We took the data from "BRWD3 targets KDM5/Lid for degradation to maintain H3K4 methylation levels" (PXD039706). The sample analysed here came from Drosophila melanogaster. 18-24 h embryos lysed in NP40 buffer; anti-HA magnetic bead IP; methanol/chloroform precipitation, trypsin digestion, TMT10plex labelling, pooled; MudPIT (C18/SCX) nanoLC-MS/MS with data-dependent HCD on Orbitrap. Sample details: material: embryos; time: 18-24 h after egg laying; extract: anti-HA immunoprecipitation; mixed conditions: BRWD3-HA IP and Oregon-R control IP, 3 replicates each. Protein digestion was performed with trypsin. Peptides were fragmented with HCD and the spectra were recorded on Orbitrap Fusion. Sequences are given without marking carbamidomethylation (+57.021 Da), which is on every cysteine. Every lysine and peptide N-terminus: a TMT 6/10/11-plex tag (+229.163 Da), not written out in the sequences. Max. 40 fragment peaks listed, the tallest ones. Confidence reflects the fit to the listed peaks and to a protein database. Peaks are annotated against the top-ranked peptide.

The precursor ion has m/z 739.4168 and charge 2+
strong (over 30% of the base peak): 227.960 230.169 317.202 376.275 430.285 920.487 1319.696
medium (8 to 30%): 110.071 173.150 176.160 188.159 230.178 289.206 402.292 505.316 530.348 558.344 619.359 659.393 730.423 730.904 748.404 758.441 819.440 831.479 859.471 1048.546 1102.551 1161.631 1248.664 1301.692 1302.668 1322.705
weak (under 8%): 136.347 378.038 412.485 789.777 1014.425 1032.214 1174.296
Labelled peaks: 376.28: y1 +K; 505.32: y2 +E; 619.36: y3 +N; 748.40: y4 +E; 819.44: y5 +A; 920.49: y6 +T; 1048.55: y7 +Q; 1161.63: y8 +L; 317.20: b1 +S; 430.29: b2 +L; 558.34: b3 +Q; 659.39: b4 +T; 730.42: b5 +A; 859.47: b6 +E; 1102.55: b8 +NE; 289.21: a1; 402.29: a2; 530.35: a3; 831.48: a6; 730.90: parent-NH3++; 230.17: tag ion
Call: SLQTAENEK
Posterior probability: 0.99
Lower-ranked matches: none
Monoisotopic mass: 1476.8190 Da
Precursor mass error: +0.1 ppm
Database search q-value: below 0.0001
Species: Drosophila melanogaster
Neutral mass: 1476.819 Da